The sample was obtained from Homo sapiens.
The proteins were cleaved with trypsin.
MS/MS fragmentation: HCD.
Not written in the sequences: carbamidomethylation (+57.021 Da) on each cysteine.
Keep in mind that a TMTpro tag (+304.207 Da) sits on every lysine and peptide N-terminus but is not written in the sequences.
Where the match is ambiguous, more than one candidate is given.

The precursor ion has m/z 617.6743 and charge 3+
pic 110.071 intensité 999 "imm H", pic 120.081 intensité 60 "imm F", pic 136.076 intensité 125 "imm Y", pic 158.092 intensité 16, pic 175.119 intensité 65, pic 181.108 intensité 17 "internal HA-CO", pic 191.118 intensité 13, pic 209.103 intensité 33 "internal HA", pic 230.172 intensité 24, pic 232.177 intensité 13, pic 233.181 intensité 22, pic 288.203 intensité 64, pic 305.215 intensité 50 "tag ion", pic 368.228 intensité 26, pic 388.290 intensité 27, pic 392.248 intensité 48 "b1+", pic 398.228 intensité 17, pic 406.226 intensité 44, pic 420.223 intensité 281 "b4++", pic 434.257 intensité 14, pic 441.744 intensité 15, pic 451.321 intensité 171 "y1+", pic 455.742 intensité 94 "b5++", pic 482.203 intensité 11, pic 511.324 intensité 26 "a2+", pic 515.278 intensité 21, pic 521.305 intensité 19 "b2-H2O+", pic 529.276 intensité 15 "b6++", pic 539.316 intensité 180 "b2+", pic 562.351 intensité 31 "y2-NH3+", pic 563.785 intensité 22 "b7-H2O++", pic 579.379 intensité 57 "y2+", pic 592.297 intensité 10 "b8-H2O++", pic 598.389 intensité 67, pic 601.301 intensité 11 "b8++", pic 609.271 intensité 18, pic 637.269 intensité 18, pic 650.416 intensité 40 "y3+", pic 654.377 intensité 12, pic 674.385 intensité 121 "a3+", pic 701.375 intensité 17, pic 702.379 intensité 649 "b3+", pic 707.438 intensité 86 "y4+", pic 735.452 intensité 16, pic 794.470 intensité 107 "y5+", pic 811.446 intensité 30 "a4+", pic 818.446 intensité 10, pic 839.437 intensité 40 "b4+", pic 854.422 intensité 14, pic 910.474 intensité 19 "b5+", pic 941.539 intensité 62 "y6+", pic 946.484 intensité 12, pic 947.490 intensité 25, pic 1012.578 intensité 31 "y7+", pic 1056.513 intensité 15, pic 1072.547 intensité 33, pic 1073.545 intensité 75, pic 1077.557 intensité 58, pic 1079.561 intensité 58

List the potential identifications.
SFYHAFSGAQK (99%)